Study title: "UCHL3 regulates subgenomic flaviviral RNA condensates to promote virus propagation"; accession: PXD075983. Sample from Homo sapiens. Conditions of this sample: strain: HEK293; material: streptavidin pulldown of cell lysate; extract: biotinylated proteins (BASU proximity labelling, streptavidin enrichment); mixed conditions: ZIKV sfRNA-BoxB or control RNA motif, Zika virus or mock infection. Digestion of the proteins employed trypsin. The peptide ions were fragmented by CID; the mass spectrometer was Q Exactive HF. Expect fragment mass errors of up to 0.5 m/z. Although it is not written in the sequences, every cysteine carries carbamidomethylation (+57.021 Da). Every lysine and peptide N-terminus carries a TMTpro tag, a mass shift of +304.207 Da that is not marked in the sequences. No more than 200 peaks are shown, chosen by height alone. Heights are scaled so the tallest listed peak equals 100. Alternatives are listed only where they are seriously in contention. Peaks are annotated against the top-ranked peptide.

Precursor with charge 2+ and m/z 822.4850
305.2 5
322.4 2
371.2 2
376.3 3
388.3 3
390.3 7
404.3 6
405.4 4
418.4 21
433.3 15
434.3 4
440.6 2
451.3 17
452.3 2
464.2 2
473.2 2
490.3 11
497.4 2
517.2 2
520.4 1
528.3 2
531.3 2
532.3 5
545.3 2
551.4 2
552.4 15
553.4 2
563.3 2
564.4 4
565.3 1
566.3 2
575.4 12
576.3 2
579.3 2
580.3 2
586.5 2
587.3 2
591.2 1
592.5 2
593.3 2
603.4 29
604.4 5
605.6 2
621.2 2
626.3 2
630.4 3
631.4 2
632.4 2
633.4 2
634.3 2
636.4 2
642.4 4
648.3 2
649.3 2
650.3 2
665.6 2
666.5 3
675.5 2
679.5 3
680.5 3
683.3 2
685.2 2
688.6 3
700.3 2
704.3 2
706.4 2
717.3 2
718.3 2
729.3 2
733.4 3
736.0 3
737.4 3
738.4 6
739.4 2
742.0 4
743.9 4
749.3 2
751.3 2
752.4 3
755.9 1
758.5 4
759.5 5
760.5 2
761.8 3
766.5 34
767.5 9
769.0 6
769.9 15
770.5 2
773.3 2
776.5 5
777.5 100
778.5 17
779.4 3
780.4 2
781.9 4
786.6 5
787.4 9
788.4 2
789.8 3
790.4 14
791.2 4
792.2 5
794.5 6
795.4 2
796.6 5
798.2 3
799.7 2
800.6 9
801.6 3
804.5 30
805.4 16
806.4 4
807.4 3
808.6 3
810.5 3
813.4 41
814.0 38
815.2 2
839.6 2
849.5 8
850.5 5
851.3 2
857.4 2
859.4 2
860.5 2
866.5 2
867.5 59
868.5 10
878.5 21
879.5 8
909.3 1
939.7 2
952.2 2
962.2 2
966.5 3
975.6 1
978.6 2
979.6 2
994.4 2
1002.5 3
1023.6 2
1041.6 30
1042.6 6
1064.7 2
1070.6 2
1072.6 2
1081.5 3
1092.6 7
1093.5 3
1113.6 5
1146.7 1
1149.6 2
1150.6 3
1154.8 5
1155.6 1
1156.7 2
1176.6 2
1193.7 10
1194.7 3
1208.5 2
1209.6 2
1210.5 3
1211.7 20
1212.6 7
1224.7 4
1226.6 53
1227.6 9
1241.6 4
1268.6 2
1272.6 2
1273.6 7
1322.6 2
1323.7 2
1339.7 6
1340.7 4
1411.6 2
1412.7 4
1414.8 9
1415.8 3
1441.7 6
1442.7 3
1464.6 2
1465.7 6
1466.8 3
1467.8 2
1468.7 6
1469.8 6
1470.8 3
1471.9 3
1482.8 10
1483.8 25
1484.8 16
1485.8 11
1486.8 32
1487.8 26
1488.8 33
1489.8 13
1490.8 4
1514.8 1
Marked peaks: 433.3 b1 | 451.3 y1 | 452.3 y1 isotope | 490.3 b2 | 552.4 y2 | 553.4 y2 isotope | 575.4 a3 | 603.4 b3 | 604.4 b3 isotope | 680.5 y3 | 759.5 y4-H2O | 766.5 b4 | 767.5 b4 isotope | 777.5 y4 | 778.5 y4 isotope | 813.4 precursor-H2O^2+ | 849.5 b5-H2O | 867.5 b5 | 868.5 b5 isotope | 878.5 y5 | 879.5 y5 isotope | 1041.6 y6 | 1042.6 y6 isotope | 1092.6 b7 | 1093.5 b7 isotope | 1154.8 y7 | 1155.6 y7 isotope | 1193.7 b8 | 1211.7 y8 | 1212.6 y8 isotope
First choice: QGLYTPQTK
Conf.: firm
PTMs: only the fixed ones
Calculated monoisotopic mass: 1642.9540 Da
Mass error: +0.9 ppm
Explained intensity: 39%
Backbone bonds with an ion: 8 of 8
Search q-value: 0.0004
Protein: Kinetochore protein NDC80 homolog (NDC80, O14777)
Protein positions: 27-35
Protein's organism: Homo sapiens
Measured neutral mass: 1642.955 Da